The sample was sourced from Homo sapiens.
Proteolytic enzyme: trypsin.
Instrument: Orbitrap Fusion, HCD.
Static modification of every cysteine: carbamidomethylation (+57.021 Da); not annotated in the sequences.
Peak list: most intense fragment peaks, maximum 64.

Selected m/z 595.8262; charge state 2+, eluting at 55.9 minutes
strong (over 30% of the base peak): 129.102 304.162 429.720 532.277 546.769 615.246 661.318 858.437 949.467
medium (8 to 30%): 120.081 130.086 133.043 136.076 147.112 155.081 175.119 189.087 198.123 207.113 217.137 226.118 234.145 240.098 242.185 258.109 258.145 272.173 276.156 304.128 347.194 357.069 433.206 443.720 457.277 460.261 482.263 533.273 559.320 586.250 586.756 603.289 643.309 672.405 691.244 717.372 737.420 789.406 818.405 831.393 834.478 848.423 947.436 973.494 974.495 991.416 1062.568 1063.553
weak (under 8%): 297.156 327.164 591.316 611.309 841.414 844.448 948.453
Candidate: KLTMEQIAEK
Confidence in the match: 0.99
Competing matches: none close
Formula: C51H91N13O17S
Calculated monoisotopic mass: 1189.6377 Da
Mass error: +0.2 ppm
Intensity explained: 26%
Cleavages seen: 7 of 9
From protein: DNA-directed RNA polymerase II subunit RPB1 (POLR2A, P24928)
Precursor neutral mass: 1189.638 Da
Peak identities:
y1+: 147.112
y2+: 276.156
y3+: 347.194
y6+: 717.372
y7+: 848.423
y8+: 949.467
y9+: 1062.568
b2+: 242.185
b7+: 844.448
y1-H2O+: 129.102
y1-NH3+: 130.086
y2-H2O+: 258.145
y7-NH3+: 831.393